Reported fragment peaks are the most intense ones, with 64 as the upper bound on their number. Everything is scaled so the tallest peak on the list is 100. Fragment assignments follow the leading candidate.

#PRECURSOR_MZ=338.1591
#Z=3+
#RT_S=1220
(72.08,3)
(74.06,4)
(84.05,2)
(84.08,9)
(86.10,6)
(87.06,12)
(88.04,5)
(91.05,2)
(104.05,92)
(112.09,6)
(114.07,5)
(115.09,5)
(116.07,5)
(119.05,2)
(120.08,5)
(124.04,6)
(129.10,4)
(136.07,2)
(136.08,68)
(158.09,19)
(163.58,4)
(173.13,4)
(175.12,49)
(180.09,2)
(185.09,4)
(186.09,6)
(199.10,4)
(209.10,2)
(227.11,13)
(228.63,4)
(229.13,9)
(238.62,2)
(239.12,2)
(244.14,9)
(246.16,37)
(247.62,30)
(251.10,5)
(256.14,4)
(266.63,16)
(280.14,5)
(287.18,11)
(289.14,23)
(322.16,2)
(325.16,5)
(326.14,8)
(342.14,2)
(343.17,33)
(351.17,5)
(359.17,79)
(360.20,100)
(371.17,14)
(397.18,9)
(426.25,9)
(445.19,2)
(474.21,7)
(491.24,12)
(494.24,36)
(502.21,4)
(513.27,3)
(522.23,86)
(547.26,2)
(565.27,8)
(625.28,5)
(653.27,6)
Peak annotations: {"y1": 175.12, "y2": 246.16, "y3": 360.20, "y4": 491.24, "b2": 244.14, "b3": 359.17, "b3++": 180.09, "b4": 522.23, "b5": 653.27, "y1-NH3": 158.09, "y2-NH3": 229.13, "y3-NH3": 343.17, "y4-NH3": 474.21, "b2-NH3": 227.11, "b3-NH3": 342.14, "a4": 494.24, "a5": 625.28, "int. NA": 186.09, "imm. N": 87.06, "imm. D": 88.04, "imm. M": 104.05, "imm. R-NH3": 112.09, "imm. Y": 136.08}
First choice: SRDYMNAR
Probability correct: 99%
Molecular formula: C40H65N15O14S; Calculated monoisotopic mass: 1011.4556 Da; Precursor error: -0.1 ppm; Share of listed intensity explained: 73%; Protein: Cleavage stimulation factor subunit 3 (CSTF3, Q12996); Protein positions: 210-217; Observed mass: 1011.455 Da

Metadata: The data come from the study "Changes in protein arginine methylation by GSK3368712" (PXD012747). This sample is of Homo sapiens origin. The enzyme used for digestion was trypsin. The fragmentation method was HCD.